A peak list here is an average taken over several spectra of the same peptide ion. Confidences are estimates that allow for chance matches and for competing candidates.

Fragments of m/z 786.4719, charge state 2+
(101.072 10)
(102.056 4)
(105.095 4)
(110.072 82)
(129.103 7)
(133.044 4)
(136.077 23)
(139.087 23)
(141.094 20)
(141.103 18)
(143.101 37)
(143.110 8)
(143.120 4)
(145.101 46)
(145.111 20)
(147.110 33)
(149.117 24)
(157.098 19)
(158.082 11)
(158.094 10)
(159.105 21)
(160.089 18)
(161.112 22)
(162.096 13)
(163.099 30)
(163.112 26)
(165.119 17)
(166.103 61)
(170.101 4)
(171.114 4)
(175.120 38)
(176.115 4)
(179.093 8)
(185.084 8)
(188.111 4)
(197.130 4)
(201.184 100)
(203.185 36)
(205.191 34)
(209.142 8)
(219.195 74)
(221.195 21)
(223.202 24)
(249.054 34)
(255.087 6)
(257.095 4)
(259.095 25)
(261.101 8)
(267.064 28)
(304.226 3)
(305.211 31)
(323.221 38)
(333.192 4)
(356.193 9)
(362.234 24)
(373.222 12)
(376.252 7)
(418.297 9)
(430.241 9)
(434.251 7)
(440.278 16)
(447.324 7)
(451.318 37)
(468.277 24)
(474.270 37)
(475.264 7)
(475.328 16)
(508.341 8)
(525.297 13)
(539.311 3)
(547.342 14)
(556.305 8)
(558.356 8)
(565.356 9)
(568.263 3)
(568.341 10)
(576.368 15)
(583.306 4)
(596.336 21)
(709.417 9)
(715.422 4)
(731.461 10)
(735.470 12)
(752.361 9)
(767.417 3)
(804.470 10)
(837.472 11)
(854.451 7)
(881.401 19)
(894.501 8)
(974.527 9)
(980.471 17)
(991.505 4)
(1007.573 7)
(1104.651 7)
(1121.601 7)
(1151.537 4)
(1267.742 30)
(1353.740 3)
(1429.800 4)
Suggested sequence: [iTRAQ8plex]-YGALQGLNK[iTRAQ8plex]
Est. probability: 0.90
Runners-up: none in contention
Chemical formula: C57[13C]14H118N18[15N]2O19
Bonds covered: 8 of 8
Order not fixed by the main ion series: none
Explained peaks: 451.32 [y1], 565.36 [y2], 735.47 [y4], 1104.65 [y8], 468.28 [b1], 525.30 [b2], 596.34 [b3], 709.42 [b4], 837.47 [b5], 894.50 [b6], 1007.57 [b7], 1121.60 [b8], 547.34 [y2-H2O], 440.28 [a1], 568.34 [a3], 101.07 [imm. Q], 136.08 [imm. Y], 305.21 [whole tag]

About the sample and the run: Derived from Escherichia coli. MS/MS fragmentation: HCD.